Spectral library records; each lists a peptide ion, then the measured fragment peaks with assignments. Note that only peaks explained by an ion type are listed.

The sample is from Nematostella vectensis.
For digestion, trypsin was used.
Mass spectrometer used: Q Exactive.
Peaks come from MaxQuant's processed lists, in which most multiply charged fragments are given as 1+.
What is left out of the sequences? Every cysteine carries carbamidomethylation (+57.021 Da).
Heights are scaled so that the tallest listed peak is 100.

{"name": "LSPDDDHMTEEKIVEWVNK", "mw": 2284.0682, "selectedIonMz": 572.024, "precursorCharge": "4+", "masses": [159.09, 173.13, 201.12, 244.13, 261.16, 360.23, 546.31, 580.20, 675.35, 711.24, 774.41, 887.50, 994.45, 1374.72, 1872.88, 1987.91, 2066.95, 2084.96, 2172.00], "heights": [11, 39, 35, 7, 27, 7, 15, 17, 20, 7, 38, 22, 10, 8, 9, 15, 8, 100, 12], "ion": ["Imm-W", "a(2)", "b(2)", "y(2)-17", "y(2)", "y(3)", "y(4)", "internal PDDDH", "y(5)", "internal PDDDHM", "y(6)", "y(7)", "y(16)(2+)", "y(11)", "y(15)", "y(16)", "y(17)-18", "y(17)", "y(18)"]}
Est. probability: 99%

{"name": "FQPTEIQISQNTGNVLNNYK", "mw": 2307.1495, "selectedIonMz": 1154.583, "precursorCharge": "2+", "masses": [171.11, 181.10, 199.11, 242.15, 259.11, 276.13, 310.14, 310.18, 328.15, 371.19, 424.22, 441.23, 521.24, 538.26, 569.29, 603.28, 634.31, 651.35, 682.38, 698.35, 716.36, 750.41, 844.42, 864.45, 921.47, 957.50, 1008.01, 1022.52, 1119.54, 1136.57, 1247.60, 1264.63, 1334.63, 1351.66, 1447.72, 1464.74, 1575.78, 1592.81, 1705.88, 1834.92, 2015.99, 2033.02], "heights": [5, 8, 9, 10, 7, 29, 31, 11, 44, 5, 14, 34, 7, 34, 41, 9, 6, 35, 24, 7, 12, 12, 11, 5, 23, 15, 5, 22, 7, 33, 15, 15, 11, 100, 5, 51, 18, 38, 24, 8, 21, 42], "ion": ["internal PT-28", "internal PT-18", "internal PT", "internal IQ", "b(2)-17", "b(2)", "internal PTE-18", "y(2)", "internal PTE", "internal EIQ", "y(3)", "internal PTEI", "y(4)-17", "y(4)", "internal PTEIQ", "b(5)", "y(5)-17", "y(5)", "internal PTEIQI", "b(6)-18", "b(6)", "y(6)", "b(7)", "y(7)", "y(8)", "b(8)", "y(18)-18(2+)", "y(9)", "y(10)-17", "y(10)", "y(11)-17", "y(11)", "y(12)-17", "y(12)", "y(13)-17", "y(13)", "y(14)-17", "y(14)", "y(15)", "y(16)", "y(18)-17", "y(18)"]}
Est. probability: 99%

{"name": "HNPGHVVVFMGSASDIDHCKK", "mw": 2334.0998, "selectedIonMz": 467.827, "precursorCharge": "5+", "masses": [209.14, 237.13, 252.11, 275.21, 289.13, 298.10, 406.18, 426.19, 435.24, 490.28, 528.25, 541.22, 543.24, 571.77, 572.30, 642.31, 665.80, 674.80, 687.32, 713.38, 741.38, 800.40, 812.45, 840.45, 915.44, 959.52, 984.46, 987.52, 1002.47, 1073.50, 1160.53, 1199.54, 1217.56], "heights": [18, 15, 7, 2, 1, 1, 1, 1, 7, 1, 4, 1, 40, 6, 13, 75, 2, 1, 7, 11, 100, 15, 12, 98, 5, 9, 6, 19, 33, 18, 9, 19, 36], "ion": ["internal HV-28", "internal HV", "b(2)", "y(2)", "internal CK", "internal HC", "b(4)", "internal HCK", "y(3)", "internal PGHVV", "y(9)-18(2+)", "internal DHCK", "b(5)", "y(10)-18(2+)", "y(4)", "b(6)", "y(12)-18(2+)", "y(12)(2+)", "y(5)", "a(7)", "b(7)", "y(6)", "a(8)", "b(8)", "y(7)", "a(9)", "y(8)-18", "b(9)", "y(8)", "y(9)", "y(10)", "y(11)-18", "y(11)"]}
Est. probability: 99%